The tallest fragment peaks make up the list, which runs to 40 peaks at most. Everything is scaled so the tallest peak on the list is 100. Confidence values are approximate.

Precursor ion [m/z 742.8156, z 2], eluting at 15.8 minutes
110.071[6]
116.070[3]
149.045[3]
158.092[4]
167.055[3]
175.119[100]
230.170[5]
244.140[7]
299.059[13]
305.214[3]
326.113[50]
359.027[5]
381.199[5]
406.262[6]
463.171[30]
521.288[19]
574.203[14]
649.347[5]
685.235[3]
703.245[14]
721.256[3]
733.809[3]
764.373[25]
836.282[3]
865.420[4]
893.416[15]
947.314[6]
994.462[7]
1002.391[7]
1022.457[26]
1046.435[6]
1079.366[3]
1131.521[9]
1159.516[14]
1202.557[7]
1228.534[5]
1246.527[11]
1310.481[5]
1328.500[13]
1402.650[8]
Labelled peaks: immonium H 110.071; y_1-NH3 158.092; y_1 175.119; tag ion 305.214; y_2 326.113; b_1 406.262; y_3 463.171; b_2 521.288; y_4-H2O 574.203; b_3 649.347; y_5-H2O 703.245; y_5 721.256; prec-H2O++ 733.809; b_4 764.373; y_6 836.282; a_5 865.420; b_5 893.416; y_7-NH3 947.314; a_6 994.462; b_6 1022.457; y_8 1079.366; a_7 1131.521; b_7 1159.516
Proposed peptide: [TMTpro]-TDQDEEHC[Trioxidation]R [strong]
Modified residues: a TMTpro tag on the N-terminus and trioxidation on C8
Formula: C50[13C]7H90N16[15N]2O26S
Error: -0.2 ppm
Bonds covered: 8 of 8
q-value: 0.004
Measured neutral mass: 1483.617 Da

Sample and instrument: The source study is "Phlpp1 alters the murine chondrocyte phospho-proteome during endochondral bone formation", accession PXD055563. The biological material was derived from Mus musculus. The sample: material: chondrocytes; extract: total protein (unenriched); fraction: 09. Proteins were cut into peptides with trypsin. Spectra were acquired on Orbitrap Fusion Lumos.